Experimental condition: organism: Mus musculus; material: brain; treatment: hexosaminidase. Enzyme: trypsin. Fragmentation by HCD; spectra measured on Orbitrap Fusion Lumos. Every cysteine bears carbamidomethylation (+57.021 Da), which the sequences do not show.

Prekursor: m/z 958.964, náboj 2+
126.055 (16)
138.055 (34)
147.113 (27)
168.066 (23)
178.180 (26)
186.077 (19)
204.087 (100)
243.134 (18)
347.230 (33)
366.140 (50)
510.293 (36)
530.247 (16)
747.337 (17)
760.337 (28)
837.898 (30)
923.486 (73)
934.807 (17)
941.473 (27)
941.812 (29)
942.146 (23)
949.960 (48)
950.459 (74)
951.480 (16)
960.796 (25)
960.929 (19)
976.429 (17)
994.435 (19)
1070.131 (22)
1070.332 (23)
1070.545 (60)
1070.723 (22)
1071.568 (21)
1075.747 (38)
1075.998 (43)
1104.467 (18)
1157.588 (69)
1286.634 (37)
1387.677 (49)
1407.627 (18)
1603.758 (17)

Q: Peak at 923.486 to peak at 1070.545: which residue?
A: Gap of 147.059 observed, consistent with residue mass 147.068 for phenylalanine (F).

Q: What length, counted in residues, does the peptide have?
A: A total of 17 residues.

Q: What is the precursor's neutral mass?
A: First m/z − 1.00728, then × 2: 1915.913 Da.

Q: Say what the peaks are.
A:
147.113,y1
243.134,b2
347.230,y3
510.293,y4
530.247,b5
760.337,b7
837.898,y15²⁺
923.486,y8
949.960,precursor-H2O²⁺
950.459,precursor-H2O²⁺+i
976.429,b9-H2O
994.435,b9
1070.545,y9
1157.588,y10
1286.634,y11
1387.677,y12
1407.627,b13
1603.758,y14

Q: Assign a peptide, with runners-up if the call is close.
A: LEASETESFGNEIYTVK
How sure: very high